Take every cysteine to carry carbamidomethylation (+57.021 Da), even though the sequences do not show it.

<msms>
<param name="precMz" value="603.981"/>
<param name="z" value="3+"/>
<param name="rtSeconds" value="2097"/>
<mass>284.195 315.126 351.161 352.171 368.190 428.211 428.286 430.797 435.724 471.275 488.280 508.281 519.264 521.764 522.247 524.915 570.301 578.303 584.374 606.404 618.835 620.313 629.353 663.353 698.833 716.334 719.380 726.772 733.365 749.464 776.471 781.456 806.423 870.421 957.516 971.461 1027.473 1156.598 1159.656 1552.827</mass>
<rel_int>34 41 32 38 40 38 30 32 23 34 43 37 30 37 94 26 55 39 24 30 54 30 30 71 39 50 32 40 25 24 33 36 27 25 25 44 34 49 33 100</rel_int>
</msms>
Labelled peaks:
488.280  y4
733.365  y6
870.421  y7
435.724  y7^2
971.461  y8
521.764  y9^2
578.303  y10^2
663.353  y12^2
1552.827  y15
315.126  b3
716.334  y6-NH3
618.835  y11-H2O^2
284.195  int AVI
Candidates, best first:
1. EQGVAAVIATHNMELAR: confident, 99%
Modified residues: none; Intensity explained: 38%; Protein match: Lipoprotein-releasing system ATP-binding protein LolD 2 (lolD2, Q9A6Z7); Position in protein: 194-210; Precursor neutral mass: 1808.921 Da

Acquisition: Sample source (organism): Caulobacter vibrioides NA1000. Peptides were generated by digestion with trypsin. These spectra were measured on timsTOF Pro.